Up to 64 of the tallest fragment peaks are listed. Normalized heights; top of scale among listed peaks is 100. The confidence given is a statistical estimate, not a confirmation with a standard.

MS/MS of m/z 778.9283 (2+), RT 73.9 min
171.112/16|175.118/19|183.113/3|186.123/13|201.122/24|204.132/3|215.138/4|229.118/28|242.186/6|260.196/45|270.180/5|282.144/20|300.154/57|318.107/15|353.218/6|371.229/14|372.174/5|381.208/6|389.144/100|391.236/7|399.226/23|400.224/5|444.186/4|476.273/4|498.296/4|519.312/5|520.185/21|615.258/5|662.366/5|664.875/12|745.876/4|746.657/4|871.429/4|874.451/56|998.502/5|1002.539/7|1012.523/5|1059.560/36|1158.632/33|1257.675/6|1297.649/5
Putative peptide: EVAVVGKPDVSTDLK
Confidence: secure
Modifications: none; Chemical formula: C68H117N17O24; Calculated monoisotopic mass: 1555.8457 Da; Precursor error: -2.4 ppm; Bond coverage: 9 of 14; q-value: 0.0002; Observed mass: 1555.842 Da; Order not fixed by the main ion series: E1-V2, P8-D9, V10-S11, T12-D13, L14-K15
What each peak is:
171.112	internal VA
186.123	internal GK
201.122	a2
229.118	b2
242.186	y2-H2O
260.196	y2
270.180	internal VAV
282.144	b3-H2O
300.154	b3
371.229	a4
381.208	b4-H2O
399.226	b4
476.273	y4
498.296	b5
615.258	internal PDVSTD
662.366	y6
664.875	y13++
874.451	y8
1002.539	y9
1059.560	y10
1158.632	y11
1297.649	b13

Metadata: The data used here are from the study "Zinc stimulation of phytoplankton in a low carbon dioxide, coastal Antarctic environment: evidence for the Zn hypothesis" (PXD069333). Shipboard incubation experiments with natural coastal Antarctic phytoplankton communities tested whether zinc, iron and vitamin B12 limit growth. Seawater was amended with iron, zinc, B12, combinations, or the iron chelator desferrioxamine B, and the biomass was analysed by metaproteomics to detect zinc and iron stress proteins. Conditions of this sample: organism: marine phytoplankton community (marine metagenome); material: seawater particulate biomass on GFF filter; setting: coastal Antarctic surface ocean, shipboard incubation. Digestion protease: trypsin. Source instrument: Orbitrap Fusion.